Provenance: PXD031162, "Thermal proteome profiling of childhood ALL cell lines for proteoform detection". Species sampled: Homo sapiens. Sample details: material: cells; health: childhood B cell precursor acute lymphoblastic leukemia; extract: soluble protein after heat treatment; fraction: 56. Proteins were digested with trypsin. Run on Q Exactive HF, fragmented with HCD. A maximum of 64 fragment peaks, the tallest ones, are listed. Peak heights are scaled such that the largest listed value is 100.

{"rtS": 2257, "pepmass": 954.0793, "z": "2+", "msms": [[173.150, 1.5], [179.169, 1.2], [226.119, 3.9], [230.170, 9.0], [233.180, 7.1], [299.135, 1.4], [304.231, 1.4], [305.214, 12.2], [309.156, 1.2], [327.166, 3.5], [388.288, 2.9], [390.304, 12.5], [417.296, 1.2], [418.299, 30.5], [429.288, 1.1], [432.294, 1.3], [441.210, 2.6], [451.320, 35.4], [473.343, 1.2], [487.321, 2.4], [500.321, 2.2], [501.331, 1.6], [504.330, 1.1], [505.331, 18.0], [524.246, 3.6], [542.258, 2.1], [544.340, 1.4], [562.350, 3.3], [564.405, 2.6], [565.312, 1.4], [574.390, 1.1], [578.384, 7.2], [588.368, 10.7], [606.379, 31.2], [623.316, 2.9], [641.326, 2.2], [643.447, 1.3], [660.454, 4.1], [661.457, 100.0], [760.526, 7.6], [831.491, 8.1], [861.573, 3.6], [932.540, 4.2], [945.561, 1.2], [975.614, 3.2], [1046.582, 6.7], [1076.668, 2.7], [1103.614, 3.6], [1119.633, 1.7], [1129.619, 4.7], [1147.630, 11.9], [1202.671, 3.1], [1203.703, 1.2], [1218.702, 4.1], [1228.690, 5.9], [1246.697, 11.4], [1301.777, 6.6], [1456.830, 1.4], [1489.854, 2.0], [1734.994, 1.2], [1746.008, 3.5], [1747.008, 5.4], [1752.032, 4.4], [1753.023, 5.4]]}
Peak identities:
* 451.320 = y1
* 564.405 = y2
* 661.457 = y3
* 760.526 = y4
* 861.573 = y5
* 975.614 = y6
* 1076.668 = y7
* 1301.777 = y9
* 1489.854 = y11
* 418.299 = b1
* 505.331 = b2
* 606.379 = b3
* 831.491 = b5
* 932.540 = b6
* 1046.582 = b7
* 1147.630 = b8
* 1246.697 = b9
* 1456.830 = b11
* 643.447 = y3-H2O
* 487.321 = b2-H2O
* 588.368 = b3-H2O
* 1129.619 = b8-H2O
* 1228.690 = b9-H2O
* 390.304 = a1
* 578.384 = a3
* 1119.633 = a8
* 1218.702 = a9
* 945.561 = p-NH3 2+
* 226.119 = int(PQ)
* 309.156 = int(TPQ-H2O)
* 327.166 = int(TPQ)
* 441.210 = int(PQTN)
* 542.258 = int(PQTNT)
* 641.326 = int(PQTNTV)
* 305.214 = intact tag
Candidate peptides:
#1 [TMTpro]-ISTPQTNTVPIK[TMTpro]	very high, 99%
Mods: a TMTpro tag on the N-terminus and a TMTpro tag on K12; Error: +2.9 ppm; Bond coverage: 10 of 11; Protein match: WW domain-containing adapter protein with coiled-coil (WAC, Q9BTA9); Taxon: Homo sapiens; Order not shown by the fragments: P4-Q5